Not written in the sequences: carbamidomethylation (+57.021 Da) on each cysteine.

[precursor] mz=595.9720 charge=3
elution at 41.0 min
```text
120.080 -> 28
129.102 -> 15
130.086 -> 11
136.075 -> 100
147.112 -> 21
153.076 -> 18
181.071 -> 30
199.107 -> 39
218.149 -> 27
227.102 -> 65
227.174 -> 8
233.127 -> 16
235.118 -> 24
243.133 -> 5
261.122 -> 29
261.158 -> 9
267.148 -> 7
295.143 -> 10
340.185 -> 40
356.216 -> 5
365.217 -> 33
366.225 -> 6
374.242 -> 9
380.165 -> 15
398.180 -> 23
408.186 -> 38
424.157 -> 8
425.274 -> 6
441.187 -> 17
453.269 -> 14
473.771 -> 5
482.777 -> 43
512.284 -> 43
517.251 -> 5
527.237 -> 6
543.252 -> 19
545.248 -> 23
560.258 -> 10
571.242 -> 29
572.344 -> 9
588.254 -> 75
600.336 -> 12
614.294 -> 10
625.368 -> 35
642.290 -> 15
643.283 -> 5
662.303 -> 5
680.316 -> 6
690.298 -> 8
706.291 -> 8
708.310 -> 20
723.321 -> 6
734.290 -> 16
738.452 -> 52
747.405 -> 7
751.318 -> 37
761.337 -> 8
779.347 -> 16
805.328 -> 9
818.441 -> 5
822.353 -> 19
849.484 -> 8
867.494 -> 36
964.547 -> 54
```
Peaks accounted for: 120.080 [imm. F], 129.102 [y1-H2O], 130.086 [y1-NH3], 136.075 [imm. Y], 147.112 [y1], 153.076 [a1], 181.071 [b1], 199.107 [internal PE-CO], 218.149 [y2], 227.102 [internal PE], 227.174 [internal LL], 233.127 [internal PY-CO], 243.133 [internal EL], 261.122 [internal PY], 261.158 [internal LF], 267.148 [internal FF-CO], 295.143 [internal FF], 340.185 [internal PEL], 356.216 [internal ELL], 365.217 [y3], 374.242 [internal LLF], 441.187 [b3], 453.269 [internal PELL], 473.771 [y8-H2O++], 482.777 [y8++], 512.284 [y4], 560.258 [a4], 588.254 [b4], 600.336 [internal PELLF], 625.368 [y5], 642.290 [internal PYFYA], 723.321 [a5], 738.452 [y6], 747.405 [internal PELLFF], 751.318 [b5], 822.353 [b6], 849.484 [y7-H2O], 867.494 [y7], 964.547 [y8]
Rank 1: [Carbamyl]-HPYFYAPELLFFAK (weak)
Neutral mass: 1784.894 Da

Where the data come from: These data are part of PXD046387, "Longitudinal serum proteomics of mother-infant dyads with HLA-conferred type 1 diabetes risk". The sample material stems from Homo sapiens. Conditions of this sample: material: cord blood serum; clinical group: HLA-conferred type 1 diabetes risk; time: birth. Proteins were cut into peptides with trypsin. The fragmentation method was HCD, and the measurements were made on Q Exactive HF.